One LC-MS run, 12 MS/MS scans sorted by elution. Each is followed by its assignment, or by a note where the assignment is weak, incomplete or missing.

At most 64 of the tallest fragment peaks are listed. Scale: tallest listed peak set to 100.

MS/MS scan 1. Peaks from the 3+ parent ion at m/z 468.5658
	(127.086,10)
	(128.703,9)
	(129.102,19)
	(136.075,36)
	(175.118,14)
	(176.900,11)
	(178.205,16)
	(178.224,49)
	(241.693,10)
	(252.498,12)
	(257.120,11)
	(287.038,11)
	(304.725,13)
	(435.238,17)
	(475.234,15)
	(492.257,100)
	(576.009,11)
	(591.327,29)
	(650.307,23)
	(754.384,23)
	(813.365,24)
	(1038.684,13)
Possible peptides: {"GGAQHAQYVGPYR": "90%"}
Backbone bonds with an ion: 5 of 12
Peptide ends: one end was not made by the enzyme
Interpreted peaks:
* 136.075 = Imm-Y
* 175.118 = y1
* 435.238 = y3
* 475.234 = y4-17
* 492.257 = y4
* 591.327 = y5
* 650.307 = b7
* 754.384 = y6
* 813.365 = b8

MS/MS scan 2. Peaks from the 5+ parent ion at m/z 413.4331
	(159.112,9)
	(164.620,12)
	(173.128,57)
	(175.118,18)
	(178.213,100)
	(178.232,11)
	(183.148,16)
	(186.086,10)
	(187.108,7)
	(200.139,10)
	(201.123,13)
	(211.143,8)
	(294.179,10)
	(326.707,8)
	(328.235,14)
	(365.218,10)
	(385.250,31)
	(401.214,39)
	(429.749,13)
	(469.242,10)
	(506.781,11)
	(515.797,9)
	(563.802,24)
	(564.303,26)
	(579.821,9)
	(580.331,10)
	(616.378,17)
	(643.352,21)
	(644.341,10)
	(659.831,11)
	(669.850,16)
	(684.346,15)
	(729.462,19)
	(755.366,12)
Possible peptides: {"VSLANLKPNPGSK[+114.0429]K[+114.0429]PER": "20%", "VSLANLK[+114.0429]PNPGSKK[+114.0429]PER": "15%"}
Interpreted peaks, taking the likeliest candidate:
* 159.112 = a2
* 175.118 = y1
* 187.108 = b2
* 401.214 = y3
* 563.802 = y8^2
* 564.303 = y8^2 M+1
* 643.352 = y4

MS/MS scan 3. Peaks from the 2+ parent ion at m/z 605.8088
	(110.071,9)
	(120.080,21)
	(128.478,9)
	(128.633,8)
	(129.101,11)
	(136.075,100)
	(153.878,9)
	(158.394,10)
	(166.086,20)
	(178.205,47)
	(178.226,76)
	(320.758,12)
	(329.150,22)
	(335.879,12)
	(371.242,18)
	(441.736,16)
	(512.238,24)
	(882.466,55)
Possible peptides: {"KK[+114.0429]PLDGEYF": "50%", "K[+114.0429]KPLDGEYF": "20%"}
Interpreted peaks, taking the likeliest candidate:
* 120.080 = Imm-F
* 136.075 = Imm-Y
* 166.086 = y1
* 329.150 = y2
* 371.242 = b2
* 441.736 = b7^2
* 512.238 = int. PLDGE
* 882.466 = b7

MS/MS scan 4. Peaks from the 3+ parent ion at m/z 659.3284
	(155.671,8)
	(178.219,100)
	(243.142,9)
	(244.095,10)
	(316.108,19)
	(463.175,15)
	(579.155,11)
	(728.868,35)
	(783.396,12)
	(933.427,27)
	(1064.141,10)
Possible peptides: {"QDLYPALK[+114.0429]GVNTVFHC[+57.0215]": "90%"}
Backbone bonds with an ion: 5 of 15
Peptide ends: one end was not made by the enzyme
Interpreted peaks:
* 244.095 = b2
* 316.108 = y2
* 463.175 = y3
* 728.868 = y12^2
* 783.396 = b7-18
* 933.427 = y8

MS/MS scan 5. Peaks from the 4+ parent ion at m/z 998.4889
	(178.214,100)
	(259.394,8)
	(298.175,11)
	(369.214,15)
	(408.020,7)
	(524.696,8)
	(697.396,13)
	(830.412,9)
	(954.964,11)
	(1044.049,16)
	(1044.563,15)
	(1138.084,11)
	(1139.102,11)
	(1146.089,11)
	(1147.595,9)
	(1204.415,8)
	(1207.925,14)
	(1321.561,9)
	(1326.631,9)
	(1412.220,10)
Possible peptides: {"SPLAPSEGAGSDVFDGDLGMGAAK[+114.0429]GLQSLPTHDPSPLQR isolated at M+1": "60%"}
Interpreted peaks:
* 298.175 = b3
* 369.214 = b4
* 697.396 = y6
* 1044.049 = y19^2
* 1138.084 = y21^2
* 1147.595 = y10
* 1207.925 = y35^3

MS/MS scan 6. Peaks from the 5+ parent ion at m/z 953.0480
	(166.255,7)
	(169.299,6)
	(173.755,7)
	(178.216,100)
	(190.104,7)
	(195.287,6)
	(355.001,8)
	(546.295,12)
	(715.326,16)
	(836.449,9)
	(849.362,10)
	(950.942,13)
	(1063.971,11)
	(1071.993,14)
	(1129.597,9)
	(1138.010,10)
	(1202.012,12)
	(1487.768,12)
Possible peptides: {"QREEQLVSFDSHEEWNQMQSQEDEVAITEQDLELIK[+114.0429]ER isolated at M+1": "60%"}
Interpreted peaks:
* 546.295 = y3
* 836.449 = y13^2
* 849.362 = b14-17^2
* 950.942 = b15^2
* 1071.993 = b17^2
* 1487.768 = y11

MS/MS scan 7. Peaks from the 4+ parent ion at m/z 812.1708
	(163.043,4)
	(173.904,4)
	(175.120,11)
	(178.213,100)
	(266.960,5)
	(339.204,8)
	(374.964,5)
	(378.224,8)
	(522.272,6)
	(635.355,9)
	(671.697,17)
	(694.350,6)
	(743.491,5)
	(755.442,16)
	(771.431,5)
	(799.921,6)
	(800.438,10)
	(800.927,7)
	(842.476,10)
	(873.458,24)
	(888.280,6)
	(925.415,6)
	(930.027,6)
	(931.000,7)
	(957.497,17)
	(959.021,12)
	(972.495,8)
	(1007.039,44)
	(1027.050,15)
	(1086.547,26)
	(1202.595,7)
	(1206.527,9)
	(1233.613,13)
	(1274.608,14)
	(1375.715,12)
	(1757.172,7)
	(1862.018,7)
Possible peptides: {"EAALHIFW[+3.9949]NFPGIFGNQQQHYLDVIKR": "40%"}
Interpreted peaks:
* 175.120 = y1
* 522.272 = b5
* 635.355 = b6
* 671.697 = y17^3
* 694.350 = b12^2
* 743.491 = y6
* 771.431 = y12^2
* 799.921 = y13^2
* 873.458 = y14^2
* 972.495 = b8
* 1007.039 = y17^2
* 1086.547 = b9
* 1233.613 = b10

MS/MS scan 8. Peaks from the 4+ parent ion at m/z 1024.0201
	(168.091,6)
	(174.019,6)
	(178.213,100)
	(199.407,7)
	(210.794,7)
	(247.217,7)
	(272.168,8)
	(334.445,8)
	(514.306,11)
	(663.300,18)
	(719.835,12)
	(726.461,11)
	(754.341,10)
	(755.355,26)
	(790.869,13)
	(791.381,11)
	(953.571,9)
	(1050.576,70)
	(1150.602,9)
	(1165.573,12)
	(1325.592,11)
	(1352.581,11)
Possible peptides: {"C[+57.0215]GTLGAQPDGEPAALAAAAAAEPPFYK[+114.0429]DVWQVIVK[+114.0429]PR": "30%"}
Interpreted peaks:
* 272.168 = y2
* 514.306 = y3
* 726.461 = y5
* 953.571 = y7
* 1050.576 = y15^2
* 1150.602 = y17^2
* 1325.592 = b14

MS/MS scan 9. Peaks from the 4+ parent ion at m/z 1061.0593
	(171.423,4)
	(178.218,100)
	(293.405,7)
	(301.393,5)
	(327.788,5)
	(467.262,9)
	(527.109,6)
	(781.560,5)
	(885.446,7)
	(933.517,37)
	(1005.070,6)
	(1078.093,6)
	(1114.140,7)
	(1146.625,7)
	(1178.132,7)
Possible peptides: {"QALAYLEQSYKNYTLVTVFGNLHQAQLGGVPGTYQLVR isolated at M+1": "50%", "QALAYLEQSYKN[+0.9840]YTLVTVFGNLHQAQLGGVPGTYQLVR": "5%"}
Interpreted peaks, taking the likeliest candidate:
* 467.262 = y8^2
* 933.517 = y8
* 1146.625 = y11
* 1178.132 = y22^2

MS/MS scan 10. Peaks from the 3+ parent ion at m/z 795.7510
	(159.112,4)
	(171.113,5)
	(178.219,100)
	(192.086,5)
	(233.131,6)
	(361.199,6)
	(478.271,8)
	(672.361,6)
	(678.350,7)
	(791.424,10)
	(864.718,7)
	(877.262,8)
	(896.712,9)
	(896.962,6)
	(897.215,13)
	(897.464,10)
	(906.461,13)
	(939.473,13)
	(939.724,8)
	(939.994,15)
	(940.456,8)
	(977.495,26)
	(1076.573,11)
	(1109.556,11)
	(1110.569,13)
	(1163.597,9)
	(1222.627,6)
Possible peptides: {"LKGYTSW[+31.9898]AIGLSVADLAESIMK": "35%"}
Interpreted peaks:
* 478.271 = y4
* 678.350 = y6
* 791.424 = y7
* 906.461 = y8
* 939.473 = b8
* 977.495 = y9
* 1076.573 = y10
* 1109.556 = b10
* 1110.569 = b10 M+1
* 1163.597 = y11
* 1222.627 = b11

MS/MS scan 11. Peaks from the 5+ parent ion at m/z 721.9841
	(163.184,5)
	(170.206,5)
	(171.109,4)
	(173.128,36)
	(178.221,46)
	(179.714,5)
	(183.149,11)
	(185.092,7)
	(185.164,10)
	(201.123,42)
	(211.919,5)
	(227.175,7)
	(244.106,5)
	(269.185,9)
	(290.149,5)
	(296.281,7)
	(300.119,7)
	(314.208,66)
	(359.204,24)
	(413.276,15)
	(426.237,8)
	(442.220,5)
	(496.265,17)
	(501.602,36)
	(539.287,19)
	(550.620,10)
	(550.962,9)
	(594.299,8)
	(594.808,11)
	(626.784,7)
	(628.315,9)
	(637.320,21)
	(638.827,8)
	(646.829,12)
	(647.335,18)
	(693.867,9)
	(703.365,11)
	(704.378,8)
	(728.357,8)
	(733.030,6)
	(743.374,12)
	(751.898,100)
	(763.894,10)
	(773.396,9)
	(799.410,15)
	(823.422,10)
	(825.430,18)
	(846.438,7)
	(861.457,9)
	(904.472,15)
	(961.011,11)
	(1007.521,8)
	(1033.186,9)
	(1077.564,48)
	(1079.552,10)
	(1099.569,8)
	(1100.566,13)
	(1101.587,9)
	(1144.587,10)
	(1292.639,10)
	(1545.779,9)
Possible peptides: {"SLLVPSDFLSVHLSW[+3.9949]LSAFPLSQPFSLHHPSR": "35%"}
Interpreted peaks:
* 173.128 = a2
* 185.092 = int. PS
* 201.123 = b2
* 227.175 = int. LL
* 300.119 = int. PSD
* 314.208 = b3
* 359.204 = y3
* 413.276 = b4
* 426.237 = int. PLSQ
* 496.265 = y4
* 501.602 = y13^3
* 539.287 = y9^2
* 550.620 = y14^3
* 594.299 = y10-18^2
* 594.808 = y10-17^2
* 646.829 = y11^2
* 647.335 = y11^2 M+1
* 703.365 = y12^2
* 704.378 = y18^3
* 743.374 = y13-17^2
* 751.898 = y13^2
* 825.430 = y14^2
* 904.472 = y16^2
* 961.011 = y17^2
* 1077.564 = y9
* 1099.569 = y19^2
* 1144.587 = b31^3
* 1292.639 = y11

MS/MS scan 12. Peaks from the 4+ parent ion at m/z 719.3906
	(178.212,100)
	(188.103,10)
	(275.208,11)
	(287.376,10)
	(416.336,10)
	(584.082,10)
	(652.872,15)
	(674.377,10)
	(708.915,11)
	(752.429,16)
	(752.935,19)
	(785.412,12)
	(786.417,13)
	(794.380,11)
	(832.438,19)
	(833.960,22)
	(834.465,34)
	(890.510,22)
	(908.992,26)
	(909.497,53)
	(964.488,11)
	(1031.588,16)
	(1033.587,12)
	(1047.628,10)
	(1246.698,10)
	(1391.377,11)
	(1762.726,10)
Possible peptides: {"NTFQSGFLSILYSIGSKPLQIW[+3.9949]DKK": "35%"}
Interpreted peaks:
* 188.103 = a2
* 275.208 = y2
* 708.915 = y12^2
* 752.429 = y13^2
* 752.935 = y13^2 M+1
* 833.960 = y14^2
* 834.465 = y14^2 M+1
* 890.510 = y15^2
* 1031.588 = y8

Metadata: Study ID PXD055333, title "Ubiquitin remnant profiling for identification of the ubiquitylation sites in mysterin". The sample was prepared from Homo sapiens. Experimental condition: strain: HEK293T; material: cells; genotype: mysterin RING finger and RZ finger mutant (H4014N/H4509A) overexpression; extract: K-ε-GG ubiquitin remnant peptide enrichment. Proteins were cut into peptides with trypsin. Measured on Orbitrap Fusion Lumos (HCD).